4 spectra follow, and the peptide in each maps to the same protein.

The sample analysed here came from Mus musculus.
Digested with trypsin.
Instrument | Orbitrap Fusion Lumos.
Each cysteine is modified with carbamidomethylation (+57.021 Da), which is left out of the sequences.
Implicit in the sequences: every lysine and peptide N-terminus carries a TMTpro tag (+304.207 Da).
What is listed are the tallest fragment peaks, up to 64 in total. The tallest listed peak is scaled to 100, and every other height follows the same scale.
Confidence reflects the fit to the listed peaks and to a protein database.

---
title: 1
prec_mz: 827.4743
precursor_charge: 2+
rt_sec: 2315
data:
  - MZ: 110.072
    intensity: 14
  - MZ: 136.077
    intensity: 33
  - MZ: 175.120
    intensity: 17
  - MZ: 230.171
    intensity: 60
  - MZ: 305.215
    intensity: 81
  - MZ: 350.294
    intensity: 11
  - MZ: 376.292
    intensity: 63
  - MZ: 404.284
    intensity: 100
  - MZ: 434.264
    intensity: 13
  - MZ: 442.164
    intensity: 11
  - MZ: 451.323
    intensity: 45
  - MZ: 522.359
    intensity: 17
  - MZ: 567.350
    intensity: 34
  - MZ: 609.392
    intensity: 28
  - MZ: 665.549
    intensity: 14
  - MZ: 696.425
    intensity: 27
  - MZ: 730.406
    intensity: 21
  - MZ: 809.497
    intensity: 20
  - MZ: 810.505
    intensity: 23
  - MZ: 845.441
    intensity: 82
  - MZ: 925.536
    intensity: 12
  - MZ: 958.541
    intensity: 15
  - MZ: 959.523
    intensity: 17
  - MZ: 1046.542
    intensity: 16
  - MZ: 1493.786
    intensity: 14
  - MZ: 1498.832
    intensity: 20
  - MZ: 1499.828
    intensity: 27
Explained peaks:
451.323,y1 +K
522.359,y2 +A
609.392,y3 +S
696.425,y4 +S
404.284,b1 +V
567.350,b2 +Y
845.441,b4 +YD
376.292,a1
442.164,int YYD
136.077,immonium Y
305.215,whole tag
Possible peptides: {"VYYDISSAK": "99%"}

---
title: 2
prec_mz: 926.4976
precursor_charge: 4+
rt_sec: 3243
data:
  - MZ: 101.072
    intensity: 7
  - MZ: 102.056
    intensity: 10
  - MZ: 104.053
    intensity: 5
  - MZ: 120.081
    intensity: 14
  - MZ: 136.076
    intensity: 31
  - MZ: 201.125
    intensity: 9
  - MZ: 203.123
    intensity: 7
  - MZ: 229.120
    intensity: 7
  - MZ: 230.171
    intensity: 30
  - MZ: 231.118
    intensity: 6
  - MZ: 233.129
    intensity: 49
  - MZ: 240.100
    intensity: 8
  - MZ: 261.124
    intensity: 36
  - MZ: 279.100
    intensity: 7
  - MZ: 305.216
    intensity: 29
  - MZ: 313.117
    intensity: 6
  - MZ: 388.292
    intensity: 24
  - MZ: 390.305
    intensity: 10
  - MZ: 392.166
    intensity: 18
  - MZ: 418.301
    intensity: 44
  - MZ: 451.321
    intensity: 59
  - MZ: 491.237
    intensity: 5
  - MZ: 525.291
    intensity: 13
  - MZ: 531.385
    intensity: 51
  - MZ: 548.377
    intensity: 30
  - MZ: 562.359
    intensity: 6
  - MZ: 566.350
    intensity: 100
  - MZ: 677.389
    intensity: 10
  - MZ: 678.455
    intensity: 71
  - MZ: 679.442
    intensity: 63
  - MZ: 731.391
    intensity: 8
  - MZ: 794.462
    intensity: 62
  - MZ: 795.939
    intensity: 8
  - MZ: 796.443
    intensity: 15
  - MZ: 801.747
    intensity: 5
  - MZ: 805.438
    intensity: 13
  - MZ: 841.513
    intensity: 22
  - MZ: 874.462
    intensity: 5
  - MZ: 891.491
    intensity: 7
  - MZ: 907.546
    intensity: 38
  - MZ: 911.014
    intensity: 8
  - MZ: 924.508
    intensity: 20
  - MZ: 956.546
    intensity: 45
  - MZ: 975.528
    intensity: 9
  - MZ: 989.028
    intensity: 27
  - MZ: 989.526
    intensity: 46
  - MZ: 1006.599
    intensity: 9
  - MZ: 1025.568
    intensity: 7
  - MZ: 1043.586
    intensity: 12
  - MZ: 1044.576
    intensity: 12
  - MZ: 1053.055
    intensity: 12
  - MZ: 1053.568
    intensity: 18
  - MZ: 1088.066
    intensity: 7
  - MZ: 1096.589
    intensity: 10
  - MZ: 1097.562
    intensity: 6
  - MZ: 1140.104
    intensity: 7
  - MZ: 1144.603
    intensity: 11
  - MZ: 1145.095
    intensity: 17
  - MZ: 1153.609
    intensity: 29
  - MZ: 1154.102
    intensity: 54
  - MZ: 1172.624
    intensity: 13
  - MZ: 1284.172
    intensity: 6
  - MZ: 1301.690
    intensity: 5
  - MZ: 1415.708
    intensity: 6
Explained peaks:
451.321,y1 +K
566.350,y2 +D
679.442,y3 +I
794.462,y4 +D
907.546,y5 +L
418.301,b1 +I
531.385,b2 +L
678.455,b3 +F
841.513,b4 +Y
956.546,b5 +D
1043.586,b6 +S
1172.624,b7 +E
1415.708,b9 +QD
924.508,b10++ +K
989.028,b11++ +E
1053.055,b12++ +Q
1096.589,b13++ +S
1153.609,b14++ +N
1025.568,b6-H2O
1088.066,b13-NH3++
1144.603,b14-H2O++
1145.095,b14-NH3++
390.305,a1
201.125,int LD-CO
203.123,int MV-CO
229.120,int LD
231.118,int MV
233.129,int PY-CO
261.124,int PY
279.100,int YD
392.166,int PYM
491.237,int PYMV
562.359,int KE
805.438,int EQDK
101.072,immonium Q
102.056,immonium E
104.053,immonium M
120.081,immonium F
136.076,immonium Y
305.216,whole tag
989.526,b11++ iso1
1154.102,b14++ iso1
Possible peptides: {"ILFYDSEQDKEQSNPYMVLDIDK": "99%"}

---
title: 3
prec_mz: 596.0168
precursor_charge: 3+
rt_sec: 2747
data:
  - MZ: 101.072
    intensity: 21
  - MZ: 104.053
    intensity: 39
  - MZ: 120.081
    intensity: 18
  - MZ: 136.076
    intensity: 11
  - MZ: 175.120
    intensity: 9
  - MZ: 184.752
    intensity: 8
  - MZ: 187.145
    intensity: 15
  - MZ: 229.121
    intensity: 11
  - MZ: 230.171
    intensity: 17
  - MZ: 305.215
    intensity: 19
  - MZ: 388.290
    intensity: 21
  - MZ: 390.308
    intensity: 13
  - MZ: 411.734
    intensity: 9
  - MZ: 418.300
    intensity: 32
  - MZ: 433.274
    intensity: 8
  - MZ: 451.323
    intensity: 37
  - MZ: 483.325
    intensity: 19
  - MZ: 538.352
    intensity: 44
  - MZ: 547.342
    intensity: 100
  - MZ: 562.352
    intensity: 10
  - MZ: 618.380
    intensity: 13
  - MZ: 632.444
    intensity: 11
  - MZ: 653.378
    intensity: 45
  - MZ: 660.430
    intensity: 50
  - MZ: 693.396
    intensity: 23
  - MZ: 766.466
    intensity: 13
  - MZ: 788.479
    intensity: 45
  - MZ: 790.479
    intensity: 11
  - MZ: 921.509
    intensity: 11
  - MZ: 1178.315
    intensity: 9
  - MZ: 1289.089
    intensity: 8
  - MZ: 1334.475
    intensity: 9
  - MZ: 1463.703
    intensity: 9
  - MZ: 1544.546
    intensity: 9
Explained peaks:
451.323,y1 +K
538.352,y2 +S
653.378,y3 +D
766.466,y4 +L
418.300,b1 +I
547.342,b2 +E
660.430,b3 +L
788.479,b4 +Q
390.308,a1
229.121,int LD
101.072,immonium Q
104.053,immonium M
305.215,whole tag
Possible peptides: {"IELQMTLDSK": "99%"}

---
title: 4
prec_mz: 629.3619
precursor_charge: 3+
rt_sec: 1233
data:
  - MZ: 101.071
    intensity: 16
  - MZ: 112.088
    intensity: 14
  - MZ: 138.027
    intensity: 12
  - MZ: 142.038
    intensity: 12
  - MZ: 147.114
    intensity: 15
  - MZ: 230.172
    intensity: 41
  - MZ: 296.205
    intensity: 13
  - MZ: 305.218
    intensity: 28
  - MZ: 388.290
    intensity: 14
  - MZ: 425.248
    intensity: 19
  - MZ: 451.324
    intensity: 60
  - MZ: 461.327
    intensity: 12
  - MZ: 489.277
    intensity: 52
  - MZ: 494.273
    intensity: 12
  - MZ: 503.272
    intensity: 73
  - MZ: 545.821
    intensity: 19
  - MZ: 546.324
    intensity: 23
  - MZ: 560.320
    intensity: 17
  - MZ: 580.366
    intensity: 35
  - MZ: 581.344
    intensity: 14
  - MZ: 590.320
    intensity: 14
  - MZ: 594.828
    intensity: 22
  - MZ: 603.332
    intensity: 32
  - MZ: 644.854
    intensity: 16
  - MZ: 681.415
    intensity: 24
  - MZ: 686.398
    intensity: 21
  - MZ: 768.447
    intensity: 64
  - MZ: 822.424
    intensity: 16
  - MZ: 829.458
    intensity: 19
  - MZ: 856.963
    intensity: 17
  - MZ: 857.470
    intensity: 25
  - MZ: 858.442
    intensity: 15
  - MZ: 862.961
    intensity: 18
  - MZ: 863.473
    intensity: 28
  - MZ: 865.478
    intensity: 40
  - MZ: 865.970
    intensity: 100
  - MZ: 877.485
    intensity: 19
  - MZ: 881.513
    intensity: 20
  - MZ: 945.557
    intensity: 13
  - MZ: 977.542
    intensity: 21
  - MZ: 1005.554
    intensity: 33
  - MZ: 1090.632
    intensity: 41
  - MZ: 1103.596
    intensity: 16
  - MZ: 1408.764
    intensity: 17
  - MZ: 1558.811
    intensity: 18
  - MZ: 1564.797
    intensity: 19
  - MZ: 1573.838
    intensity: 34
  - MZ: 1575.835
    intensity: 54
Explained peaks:
451.324,y1 +K
580.366,y2 +E
681.415,y3 +T
768.447,y4 +S
461.327,b1 +R
877.485,b5
1005.554,b6 +Q
503.272,b6++
603.332,b8++ +IS
686.398,b3-NH3
494.273,b6-H2O++
594.828,b8-NH3++
644.854,b9-H2O++
101.071,immonium Q
112.088,immonium R-NH3
305.218,whole tag
Possible peptides: {"RNQSSQISTEK": "99%"}

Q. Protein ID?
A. Rho-associated protein kinase 2 (Rock2, P70336).

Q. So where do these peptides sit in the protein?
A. RNQSSQISTEK (546-556), IELQMTLDSK (1103-1112), ILFYDSEQDKEQSNPYMVLDIDK (1182-1204), VYYDISSAK (1317-1325).

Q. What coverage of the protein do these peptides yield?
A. Residues covered: 53; residues in the protein: 1388; coverage: 4%.